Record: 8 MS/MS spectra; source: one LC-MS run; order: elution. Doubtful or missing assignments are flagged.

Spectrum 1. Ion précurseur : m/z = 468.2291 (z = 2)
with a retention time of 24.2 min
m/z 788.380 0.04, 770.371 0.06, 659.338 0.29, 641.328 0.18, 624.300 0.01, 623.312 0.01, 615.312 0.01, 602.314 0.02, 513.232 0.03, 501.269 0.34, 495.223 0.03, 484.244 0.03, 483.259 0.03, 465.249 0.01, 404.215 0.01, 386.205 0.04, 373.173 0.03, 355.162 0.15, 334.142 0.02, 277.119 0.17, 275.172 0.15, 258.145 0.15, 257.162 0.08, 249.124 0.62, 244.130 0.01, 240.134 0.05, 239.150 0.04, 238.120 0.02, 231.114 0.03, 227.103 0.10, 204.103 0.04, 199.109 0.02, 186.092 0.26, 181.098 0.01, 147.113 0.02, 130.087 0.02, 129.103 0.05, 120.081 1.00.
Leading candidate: FEGTPEQK
Assignment confidence: 99%
Elemental formula: C41H62N10O15
Annotation: y1 147.113; y2 275.172; y3 404.215; y4 501.269; y5 602.314; y6 659.338; y7 788.380; b2 277.119; b3 334.142; y1-18 129.103; y1-17 130.087; y2-18 257.162; y2-17 258.145; y3-18 386.205; y4-18 483.259; y4-17 484.244; y6-18 641.328; y7-18 770.371; a2 249.124; TP-18 internal 181.098; TP internal 199.109; PE internal 227.103; PEQ internal 355.162; Imm-F 120.081

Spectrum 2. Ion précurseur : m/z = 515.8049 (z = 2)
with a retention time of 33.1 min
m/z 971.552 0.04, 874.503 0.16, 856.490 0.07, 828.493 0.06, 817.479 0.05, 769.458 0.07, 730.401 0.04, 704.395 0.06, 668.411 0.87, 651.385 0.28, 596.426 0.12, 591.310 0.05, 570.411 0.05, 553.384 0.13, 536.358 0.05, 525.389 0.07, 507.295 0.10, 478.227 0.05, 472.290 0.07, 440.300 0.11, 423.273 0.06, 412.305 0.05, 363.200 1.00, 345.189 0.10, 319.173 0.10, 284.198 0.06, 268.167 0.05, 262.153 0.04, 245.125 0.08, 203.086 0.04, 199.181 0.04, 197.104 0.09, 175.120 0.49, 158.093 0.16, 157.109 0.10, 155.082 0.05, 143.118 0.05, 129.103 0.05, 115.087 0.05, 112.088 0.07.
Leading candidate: RGLLLDTSR
Assignment confidence: 50%
Lower-ranked matches: RGILIDTSR, probability 50%
The sequence fits with Ile and with Leu.
Annotation, assuming the first: y1 175.120; y2 262.153; y3 363.200; y4 478.227; y5 591.310; y6 704.395; y7 817.479; y8 874.503; b4 440.300; b5 553.384; b6 668.411; b7 769.458; b8 856.490; y1-18 157.109; y1-17 158.093; y2-17 245.125; y3-18 345.189; b2-17 197.104; b4-17 423.273; b5-17 536.358; b6-17 651.385; a4 412.305; a5 525.389; a8 828.493; precursor-17(2+) 507.295; GLL internal 284.198; Imm-R-17 112.088

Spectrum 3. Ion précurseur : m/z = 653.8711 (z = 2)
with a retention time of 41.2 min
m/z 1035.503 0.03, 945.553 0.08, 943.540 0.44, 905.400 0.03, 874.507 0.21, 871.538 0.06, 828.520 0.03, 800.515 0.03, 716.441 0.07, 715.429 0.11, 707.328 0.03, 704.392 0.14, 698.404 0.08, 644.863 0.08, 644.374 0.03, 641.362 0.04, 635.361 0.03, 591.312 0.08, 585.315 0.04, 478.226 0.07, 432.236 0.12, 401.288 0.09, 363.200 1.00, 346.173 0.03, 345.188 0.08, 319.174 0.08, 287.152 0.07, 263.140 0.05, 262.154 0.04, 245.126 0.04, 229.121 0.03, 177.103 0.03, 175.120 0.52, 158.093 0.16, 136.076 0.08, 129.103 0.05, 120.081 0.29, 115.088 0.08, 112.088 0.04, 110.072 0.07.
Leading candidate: [Acetyl]-PHRGLLLDTSR
Assignment confidence: 90%
Elemental formula: C56H95N19O17
Annotation: y1 175.120; y2 262.154; y3 363.200; y4 478.226; y5 591.312; y6 704.392; y8 874.507; y1-17 158.093; y2-17 245.126; y3-18 345.188; y3-17 346.173; y5-18(2+) 287.152; b5-18 585.315; b6-18 698.404; precursor-18(2+) 644.863; LD internal 229.121; Imm-H 110.072; Imm-R-17 112.088

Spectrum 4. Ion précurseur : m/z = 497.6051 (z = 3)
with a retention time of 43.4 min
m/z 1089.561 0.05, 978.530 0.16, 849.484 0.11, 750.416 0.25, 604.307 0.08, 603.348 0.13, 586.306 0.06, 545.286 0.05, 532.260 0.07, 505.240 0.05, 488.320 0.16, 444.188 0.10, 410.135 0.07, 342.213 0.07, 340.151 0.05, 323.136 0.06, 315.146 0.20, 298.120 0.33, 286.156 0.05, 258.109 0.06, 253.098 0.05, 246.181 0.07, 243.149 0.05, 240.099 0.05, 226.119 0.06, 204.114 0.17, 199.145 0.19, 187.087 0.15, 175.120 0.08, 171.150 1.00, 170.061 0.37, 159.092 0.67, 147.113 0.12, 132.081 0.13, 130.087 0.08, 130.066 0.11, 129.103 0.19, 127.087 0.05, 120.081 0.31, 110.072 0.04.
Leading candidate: VVWQEVFDNKVK
Assignment confidence: 99%
Elemental formula: C70H107N17O19
Annotation: y1 147.113; y2 246.181; y4 488.320; y5 603.348; y6 750.416; y7 849.484; y8 978.530; b2 199.145; y1-18 129.103; y1-17 130.087; y9-17 1089.561; y9-17(2+) 545.286; a2 171.150; QE-18 internal 240.099; QE internal 258.109; VW internal 286.156; WQ internal 315.146; NKV internal 342.213; WQE internal 444.188; FDNK internal 505.240; Imm-F 120.081; Imm-W 159.092

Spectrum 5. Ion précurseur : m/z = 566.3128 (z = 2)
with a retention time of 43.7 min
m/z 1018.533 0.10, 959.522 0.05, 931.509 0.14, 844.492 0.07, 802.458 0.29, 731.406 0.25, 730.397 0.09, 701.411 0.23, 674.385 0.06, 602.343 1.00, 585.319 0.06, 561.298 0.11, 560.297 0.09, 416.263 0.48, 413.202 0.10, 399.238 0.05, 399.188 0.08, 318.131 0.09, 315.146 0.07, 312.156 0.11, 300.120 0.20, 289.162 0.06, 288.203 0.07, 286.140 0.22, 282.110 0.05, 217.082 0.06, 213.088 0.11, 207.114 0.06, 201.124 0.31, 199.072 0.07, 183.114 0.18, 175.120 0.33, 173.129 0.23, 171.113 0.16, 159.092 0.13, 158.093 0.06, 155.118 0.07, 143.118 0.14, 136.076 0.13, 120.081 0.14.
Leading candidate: LSETVWGALR
Assignment confidence: 99%
Elemental formula: C51H82N14O15
Annotation: y1 175.120; y2 288.203; y4 416.263; y5 602.343; y6 701.411; y7 802.458; y8 931.509; y9 1018.533; b2 201.124; y1-17 158.093; y4-17 399.238; y5-17 585.319; b2-18 183.114; b3-18 312.156; b4-18 413.202; a2 173.129; SE-18 internal 199.072; SE internal 217.082; SET-18 internal 300.120; WGA internal 315.146; SET internal 318.131; Imm-W 159.092

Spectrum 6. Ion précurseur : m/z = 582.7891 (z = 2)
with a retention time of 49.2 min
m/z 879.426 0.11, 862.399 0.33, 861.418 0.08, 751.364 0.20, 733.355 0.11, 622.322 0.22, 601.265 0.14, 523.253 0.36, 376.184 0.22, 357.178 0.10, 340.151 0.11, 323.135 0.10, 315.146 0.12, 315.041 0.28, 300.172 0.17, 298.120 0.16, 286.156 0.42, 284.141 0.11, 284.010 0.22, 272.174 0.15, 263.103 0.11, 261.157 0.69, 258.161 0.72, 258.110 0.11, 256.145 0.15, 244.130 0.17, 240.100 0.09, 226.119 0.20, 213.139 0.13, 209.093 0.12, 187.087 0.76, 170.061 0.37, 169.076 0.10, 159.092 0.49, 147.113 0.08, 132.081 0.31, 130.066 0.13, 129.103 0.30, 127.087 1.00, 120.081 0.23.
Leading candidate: VWQEVFDNK
Assignment confidence: 98%
Elemental formula: C54H77N13O16
Annotation: y1 147.113; y2 261.157; y3 376.184; y4 523.253; y5 622.322; y6 751.364; y7 879.426; b2 286.156; y1-18 129.103; y2-17 244.130; y6-18 733.355; y7-18 861.418; y7-17 862.399; a2 258.161; QE-18 internal 240.100; QE internal 258.110; FD internal 263.103; WQ internal 315.146; QEV internal 357.178; Imm-F 120.081; Imm-W 159.092

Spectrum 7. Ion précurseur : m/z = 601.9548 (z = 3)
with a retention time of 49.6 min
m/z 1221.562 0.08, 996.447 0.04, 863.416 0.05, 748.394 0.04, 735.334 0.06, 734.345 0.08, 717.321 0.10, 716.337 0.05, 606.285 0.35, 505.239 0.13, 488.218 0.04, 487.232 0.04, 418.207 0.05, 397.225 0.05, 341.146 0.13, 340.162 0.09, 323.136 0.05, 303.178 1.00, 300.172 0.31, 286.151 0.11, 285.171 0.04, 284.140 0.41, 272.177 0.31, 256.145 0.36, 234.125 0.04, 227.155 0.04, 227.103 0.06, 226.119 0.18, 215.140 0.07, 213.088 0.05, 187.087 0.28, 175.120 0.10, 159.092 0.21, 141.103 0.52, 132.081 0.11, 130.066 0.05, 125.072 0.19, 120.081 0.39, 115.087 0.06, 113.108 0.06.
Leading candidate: LWPWPQN[Deamidated]FQTSDQR
Assignment confidence: 85%
Lower-ranked matches: LWPWPQ[Deamidated]NFQTSDQR, probability 10%
Too few site-determining ions to place the modification firmly.
Elemental formula: C83H114N22O24
Annotation, assuming the first: y1 175.120; y2 303.178; y3 418.207; y4 505.239; y5 606.285; y6 734.345; y8 996.447; y10 1221.562; b2 300.172; b3 397.225; y2-17 286.151; y4-18 487.232; y6-18 716.337; y6-17 717.321; a2 272.177; PQ internal 226.119; WP-28 internal 256.145; WP internal 284.140; PQN[Deamidated] internal 341.146; PQN[Deamidated]F internal 488.218; Imm-F 120.081; Imm-W 159.092

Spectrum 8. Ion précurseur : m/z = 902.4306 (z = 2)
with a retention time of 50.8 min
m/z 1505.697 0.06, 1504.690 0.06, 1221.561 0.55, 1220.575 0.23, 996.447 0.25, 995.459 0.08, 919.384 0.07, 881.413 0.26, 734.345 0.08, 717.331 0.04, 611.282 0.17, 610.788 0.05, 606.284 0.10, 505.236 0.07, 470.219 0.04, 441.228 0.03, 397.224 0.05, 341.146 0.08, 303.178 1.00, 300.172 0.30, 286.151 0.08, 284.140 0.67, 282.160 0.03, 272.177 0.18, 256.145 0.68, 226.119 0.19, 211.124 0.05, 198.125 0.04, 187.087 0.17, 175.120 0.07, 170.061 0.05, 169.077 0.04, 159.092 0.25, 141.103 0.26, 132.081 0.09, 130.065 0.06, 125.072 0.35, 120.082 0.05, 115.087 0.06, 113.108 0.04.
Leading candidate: LWPWPQN[Deamidated]FQTSDQR
Assignment confidence: 55%
Lower-ranked matches: LWPWPQ[Deamidated]NFQTSDQR, probability 40%
Too few site-determining ions to place the modification firmly.
Annotation, assuming the first: y1 175.120; y2 303.178; y4 505.236; y5 606.284; y6 734.345; y7 881.413; y8 996.447; y10 1221.561; y10(2+) 611.282; y12 1504.690; b2 300.172; b3 397.224; y2-17 286.151; b2-18 282.160; a2 272.177; PQ-28 internal 198.125; PQ internal 226.119; WP-28 internal 256.145; WP internal 284.140; PQN[Deamidated] internal 341.146; WPW internal 470.219; Imm-F 120.082; Imm-W 159.092; y12 iso1 1505.697

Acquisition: The sample was prepared from Homo sapiens. These are HCD spectra.